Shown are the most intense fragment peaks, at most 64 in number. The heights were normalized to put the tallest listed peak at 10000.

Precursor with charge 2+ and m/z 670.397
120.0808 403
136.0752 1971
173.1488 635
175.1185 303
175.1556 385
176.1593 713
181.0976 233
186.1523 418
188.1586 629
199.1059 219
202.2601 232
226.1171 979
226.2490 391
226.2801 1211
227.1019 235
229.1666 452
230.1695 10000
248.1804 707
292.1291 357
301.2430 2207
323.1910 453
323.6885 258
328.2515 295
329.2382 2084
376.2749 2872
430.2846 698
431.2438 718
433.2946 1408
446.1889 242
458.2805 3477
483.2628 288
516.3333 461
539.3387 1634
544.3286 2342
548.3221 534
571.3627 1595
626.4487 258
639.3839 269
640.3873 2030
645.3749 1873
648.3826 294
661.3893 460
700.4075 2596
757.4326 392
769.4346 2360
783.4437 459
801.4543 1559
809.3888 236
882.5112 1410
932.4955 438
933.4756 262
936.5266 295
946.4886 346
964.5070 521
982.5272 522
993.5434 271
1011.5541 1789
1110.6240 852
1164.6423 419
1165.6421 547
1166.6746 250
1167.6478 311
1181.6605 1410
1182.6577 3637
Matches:
  [+229.1629]-VELETYK[+229.1629] | very strong, 99%
Mods: a TMT 6/10/11-plex tag on the N-terminus and a TMT 6/10/11-plex tag on K7
Theoretical neutral mass: 1338.7801 Da
Intensity explained: 58%
Ions assigned:
136.0752 → Y immonium
230.1695 → cleaved tag
301.2430 → a1
329.2382 → b1
376.2749 → y1
430.2846 → a2
458.2805 → b2
539.3387 → y2
571.3627 → b3
640.3873 → y3
661.3893 → precursor-H2O 2+
700.4075 → b4
769.4346 → y4
783.4437 → b5-H2O
801.4543 → b5
882.5112 → y5
993.5434 → y6-H2O
1011.5541 → y6

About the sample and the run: The sample comes from Homo sapiens. Recorded for this sample: strain: SaOS-2; material: osteosarcoma cells; tmt mix: MST4 overexpression and empty vector control, three replicates each. Digested with trypsin. Instrument = Orbitrap Fusion; fragmentation = HCD.